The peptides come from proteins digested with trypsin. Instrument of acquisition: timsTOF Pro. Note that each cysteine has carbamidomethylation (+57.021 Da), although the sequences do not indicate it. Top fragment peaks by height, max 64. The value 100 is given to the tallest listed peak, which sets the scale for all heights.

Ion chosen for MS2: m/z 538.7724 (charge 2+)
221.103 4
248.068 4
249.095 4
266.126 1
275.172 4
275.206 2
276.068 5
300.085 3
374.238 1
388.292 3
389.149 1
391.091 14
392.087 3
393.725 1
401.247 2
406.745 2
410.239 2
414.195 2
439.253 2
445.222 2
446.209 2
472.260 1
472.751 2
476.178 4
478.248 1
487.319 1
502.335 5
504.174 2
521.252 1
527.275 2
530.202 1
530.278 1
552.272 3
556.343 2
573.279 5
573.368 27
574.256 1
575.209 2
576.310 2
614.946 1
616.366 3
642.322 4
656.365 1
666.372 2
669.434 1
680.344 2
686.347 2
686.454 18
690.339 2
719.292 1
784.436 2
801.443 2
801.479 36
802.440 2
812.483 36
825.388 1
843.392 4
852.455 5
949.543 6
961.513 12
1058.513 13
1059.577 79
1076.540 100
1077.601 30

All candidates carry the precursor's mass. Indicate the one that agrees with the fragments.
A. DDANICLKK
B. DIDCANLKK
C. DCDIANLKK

C, sequence DCDIANLKK.

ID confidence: 0.99
What each peak is: 1076.54: precursor, 801.48: y7, 573.37: y5, 686.45: y6, 391.09: b3, 961.51: y8, 502.34: y4, 276.07: b2, 248.07: a2, 476.18: a4, 388.29: y3, 575.21: b5, 414.20: internal DIAN, 401.25: y7(2+), 504.17: b4, 472.75: y8-NH3(2+), 275.21: y2, 556.34: y5-NH3, 389.15: internal CDI, 472.26: y8-H2O(2+), 669.43: y6-NH3